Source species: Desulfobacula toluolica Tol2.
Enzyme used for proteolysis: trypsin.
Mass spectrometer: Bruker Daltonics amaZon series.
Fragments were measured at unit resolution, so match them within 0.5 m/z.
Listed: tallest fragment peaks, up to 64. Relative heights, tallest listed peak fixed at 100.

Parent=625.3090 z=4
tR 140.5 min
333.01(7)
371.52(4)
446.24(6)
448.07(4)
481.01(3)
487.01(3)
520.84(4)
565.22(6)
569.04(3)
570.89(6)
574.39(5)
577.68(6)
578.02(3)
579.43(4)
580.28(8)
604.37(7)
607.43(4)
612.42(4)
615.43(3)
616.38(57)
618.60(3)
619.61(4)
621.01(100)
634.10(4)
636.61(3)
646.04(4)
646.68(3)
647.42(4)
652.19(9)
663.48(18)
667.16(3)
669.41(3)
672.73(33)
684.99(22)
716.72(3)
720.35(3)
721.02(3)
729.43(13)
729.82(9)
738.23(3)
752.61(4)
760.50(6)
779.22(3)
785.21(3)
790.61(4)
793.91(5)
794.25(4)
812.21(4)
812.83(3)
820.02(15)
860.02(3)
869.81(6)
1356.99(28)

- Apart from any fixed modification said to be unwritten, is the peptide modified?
  None.

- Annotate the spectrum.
  446.24 → y3+
760.50 → y6+
616.38 → y10++
672.73 → y11++
729.43 → y12++
793.91 → y13++
579.43 → b5+
577.68 → b10++
820.02 → b14++
869.81 → b15++
652.19 → b17+++
684.99 → b18+++
621.01 → precursor-H2O++++

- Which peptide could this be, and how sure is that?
  QHQANADFELLDKEVNTVIWK (0.99)

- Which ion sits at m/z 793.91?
  Ion y13++ is the peak at m/z 793.91: the last 13 residues (ELLDKEVNTVIWK), charge 2+.

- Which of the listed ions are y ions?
  y3, y6, y10, y11, y12 and y13.

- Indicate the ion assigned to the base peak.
  The ion at m/z 621.01 is precursor-H2O++++, corresponding to the whole peptide after loss of water.

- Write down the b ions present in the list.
  b5, b10, b14, b15, b17 and b18.